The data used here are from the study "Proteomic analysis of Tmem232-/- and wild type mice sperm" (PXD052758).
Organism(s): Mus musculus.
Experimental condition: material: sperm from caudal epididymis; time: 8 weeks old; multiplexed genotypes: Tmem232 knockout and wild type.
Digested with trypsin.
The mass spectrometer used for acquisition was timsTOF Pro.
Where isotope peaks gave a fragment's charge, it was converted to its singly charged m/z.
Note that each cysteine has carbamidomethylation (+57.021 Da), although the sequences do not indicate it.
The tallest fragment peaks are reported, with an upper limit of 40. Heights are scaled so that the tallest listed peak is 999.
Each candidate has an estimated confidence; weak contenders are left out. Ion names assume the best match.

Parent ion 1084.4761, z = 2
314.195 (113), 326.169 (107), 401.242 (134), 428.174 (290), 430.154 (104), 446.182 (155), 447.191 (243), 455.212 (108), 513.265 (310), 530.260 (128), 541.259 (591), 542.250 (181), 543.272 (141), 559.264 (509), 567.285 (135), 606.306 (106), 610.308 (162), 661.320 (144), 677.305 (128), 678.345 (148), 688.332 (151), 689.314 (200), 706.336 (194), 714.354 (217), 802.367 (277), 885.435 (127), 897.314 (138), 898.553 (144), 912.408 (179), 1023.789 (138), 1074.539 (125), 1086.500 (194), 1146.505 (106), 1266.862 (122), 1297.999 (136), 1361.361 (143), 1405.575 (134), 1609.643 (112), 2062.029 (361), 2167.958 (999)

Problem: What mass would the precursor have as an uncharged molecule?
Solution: 2166.938 Da, found by subtracting 1.00728 from the m/z and multiplying the difference by 2.

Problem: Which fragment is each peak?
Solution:
y4	567.285
y5 +F	714.354
y7 +GN	885.435
y9 +CT	1146.505
y12 +GSD	1405.575
y14 +FG	1609.643
y16++ +TL	912.408
b4	446.182
b5 +L	559.264
b6 +F	706.336
b4-H2O	428.174
b5-H2O	541.259
b5-NH3	542.250
b6-H2O	688.332
b6-NH3	689.314
b8-H2O	802.367
a6	678.345

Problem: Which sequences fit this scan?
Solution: SQETLFGGSDCTGNFCLFK - high, 99%

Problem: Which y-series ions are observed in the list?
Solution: y4, y5, y7, y9, y12, y14 and y16.

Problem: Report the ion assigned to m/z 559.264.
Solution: At m/z 559.264: b5, corresponding to the first 5 residues (SQETL), charge 1+.

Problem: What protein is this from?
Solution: Serotransferrin (Tf, Q921I1), residues 623 to 641.